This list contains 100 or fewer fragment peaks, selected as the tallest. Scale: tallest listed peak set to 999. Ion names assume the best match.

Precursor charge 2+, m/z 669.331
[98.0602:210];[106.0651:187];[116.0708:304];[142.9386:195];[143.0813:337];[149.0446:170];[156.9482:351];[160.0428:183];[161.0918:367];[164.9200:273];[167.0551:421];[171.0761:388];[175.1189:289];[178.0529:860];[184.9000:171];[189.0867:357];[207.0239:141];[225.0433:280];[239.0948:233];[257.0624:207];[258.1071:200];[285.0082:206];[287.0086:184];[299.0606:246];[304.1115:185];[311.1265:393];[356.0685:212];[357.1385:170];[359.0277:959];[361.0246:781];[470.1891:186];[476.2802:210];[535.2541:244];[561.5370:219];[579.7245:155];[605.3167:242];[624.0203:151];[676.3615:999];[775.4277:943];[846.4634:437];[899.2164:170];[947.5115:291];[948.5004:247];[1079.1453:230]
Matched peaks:
y1	175.12
y4	476.28
y5	605.32
y6	676.36
y7	775.43
y8	846.46
y9	947.51
b2	189.09
b2-18	171.08
b3-18	258.11
a2	161.09
internal TSD	304.11
Sequences that fit:
#1 STSDTAVAETVTR (prob. 99%)
Calculated mass: 1336.6470 Da
Explained intensity: 35%
Bonds covered: 8 of 12
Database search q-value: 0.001
Measured neutral mass: 1336.647 Da
Order not shown by the fragments: S1-T2, S3-D4, T10-T12

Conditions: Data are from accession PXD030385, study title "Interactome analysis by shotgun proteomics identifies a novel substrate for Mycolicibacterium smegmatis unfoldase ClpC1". Sampled organism(s): Mycolicibacterium smegmatis MC2 155. Conditions of this sample: strain: MC2155; treatment: anti-FLAG co-immunoprecipitation. Protease: trypsin. Spectra were acquired on Q Exactive.